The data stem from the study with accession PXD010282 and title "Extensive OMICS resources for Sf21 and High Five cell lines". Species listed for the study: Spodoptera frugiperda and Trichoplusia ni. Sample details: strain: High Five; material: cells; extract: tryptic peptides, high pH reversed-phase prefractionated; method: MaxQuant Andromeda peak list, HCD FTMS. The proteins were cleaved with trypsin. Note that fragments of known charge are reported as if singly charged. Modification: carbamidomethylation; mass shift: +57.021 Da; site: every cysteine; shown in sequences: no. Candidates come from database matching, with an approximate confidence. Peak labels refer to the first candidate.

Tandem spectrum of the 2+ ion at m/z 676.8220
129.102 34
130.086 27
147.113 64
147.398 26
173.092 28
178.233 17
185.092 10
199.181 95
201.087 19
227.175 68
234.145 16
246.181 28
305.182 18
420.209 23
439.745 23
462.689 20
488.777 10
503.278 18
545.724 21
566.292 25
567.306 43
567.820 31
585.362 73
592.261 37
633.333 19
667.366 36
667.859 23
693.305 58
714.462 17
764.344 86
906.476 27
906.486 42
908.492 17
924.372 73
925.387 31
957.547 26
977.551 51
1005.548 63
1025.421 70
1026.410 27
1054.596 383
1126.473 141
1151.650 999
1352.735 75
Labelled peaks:
147.113  y1
234.145  y2
305.182  y3
420.209  y4
592.261  y6
693.305  y7
764.344  y8
924.372  y9
462.689  y9 2+
1025.421  y10
1126.473  y11
227.175  b2
129.102  y1-H2O
130.086  y1-NH3
199.181  a2
Likeliest peptide: LLTTCATGDDASK (99%)
Modified residues: only the fixed ones; Precursor error: +0.4 ppm; Bond coverage: 10 of 12; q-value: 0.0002; Protein: Uncharacterized protein LOC113501898 isoform X1 (LOC113501898, A0A7E5WFT5); Residues: 275-287; Protein's organism: Trichoplusia ni; Precursor neutral mass: 1351.629 Da; Order taken from the database: G8-D9